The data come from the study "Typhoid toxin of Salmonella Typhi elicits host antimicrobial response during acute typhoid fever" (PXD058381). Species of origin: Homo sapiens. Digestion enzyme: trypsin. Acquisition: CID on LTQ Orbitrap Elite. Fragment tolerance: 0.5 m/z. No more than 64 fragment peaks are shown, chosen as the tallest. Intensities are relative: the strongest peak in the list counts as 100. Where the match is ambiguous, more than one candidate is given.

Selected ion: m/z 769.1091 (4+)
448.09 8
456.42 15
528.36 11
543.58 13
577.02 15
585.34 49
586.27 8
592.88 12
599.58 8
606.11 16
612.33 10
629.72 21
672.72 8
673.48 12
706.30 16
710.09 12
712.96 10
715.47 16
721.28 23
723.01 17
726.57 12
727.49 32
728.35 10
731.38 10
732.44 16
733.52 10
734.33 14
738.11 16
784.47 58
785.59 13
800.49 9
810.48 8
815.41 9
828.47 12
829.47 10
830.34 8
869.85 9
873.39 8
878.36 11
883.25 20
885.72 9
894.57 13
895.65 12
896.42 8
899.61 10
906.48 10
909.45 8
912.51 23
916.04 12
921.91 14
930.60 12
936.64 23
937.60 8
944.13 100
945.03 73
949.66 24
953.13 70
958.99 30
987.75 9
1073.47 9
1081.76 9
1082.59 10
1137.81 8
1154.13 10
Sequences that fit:
1. QALEEFQKEVSSC[+57.0215]HC[+57.0215]APC[+57.0215]QGN[+0.9840]GVPVLK, 85%
Formula: C129H205N37O44S3 | Monoisotopic mass: 3072.4103 Da | Backbone bonds with an ion: 6 of 26 | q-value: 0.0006 | From protein: Complement component C8 beta chain (C8B, P07358) | Precursor neutral mass: 3072.407 Da | Order not fixed by the main ion series: Q1-V10, S11-A16, P17-C18, N21-V23, P24-K27
Peak labels: {"y4": 456.42, "y7": 727.49, "y8": 784.47, "y9": 912.51, "y11²⁺": 585.34, "y17²⁺": 936.64, "b16²⁺": 953.13, "b18²⁺": 1081.76, "b23³⁺": 873.39, "y9-H2O": 894.57, "b16-H2O²⁺": 944.13, "b7-H2O or b14-H2O²⁺": 828.47, "y7 iso1": 728.35, "y8 iso1": 785.59}